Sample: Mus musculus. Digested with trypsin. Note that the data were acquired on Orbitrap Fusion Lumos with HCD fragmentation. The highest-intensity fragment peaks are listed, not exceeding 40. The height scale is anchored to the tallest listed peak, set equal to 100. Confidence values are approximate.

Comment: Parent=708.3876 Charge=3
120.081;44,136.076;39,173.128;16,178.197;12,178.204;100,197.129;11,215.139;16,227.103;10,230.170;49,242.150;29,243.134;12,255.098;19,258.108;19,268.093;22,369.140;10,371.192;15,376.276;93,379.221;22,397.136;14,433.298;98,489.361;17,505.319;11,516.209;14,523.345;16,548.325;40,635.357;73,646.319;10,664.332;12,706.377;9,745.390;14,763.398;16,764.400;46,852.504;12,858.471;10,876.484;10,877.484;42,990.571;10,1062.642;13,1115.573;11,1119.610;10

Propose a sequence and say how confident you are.
QSTSFLVLQEILESDGK[TMT6plex] - 99%

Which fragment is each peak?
[(376.28, "y1"), (433.30, "y2"), (548.33, "y3"), (635.36, "y4"), (764.40, "y5"), (877.48, "y6"), (990.57, "y7"), (1119.61, "y8"), (664.33, "b6"), (763.40, "b7"), (876.48, "b8"), (646.32, "b6-H2O"), (745.39, "b7-H2O"), (858.47, "b8-H2O"), (1115.57, "b10-H2O"), (215.14, "int. EI-CO"), (242.15, "int. LQ"), (243.13, "int. EI"), (258.11, "int. QE"), (371.19, "int. LQE"), (120.08, "immonium F"), (230.17, "intact tag")]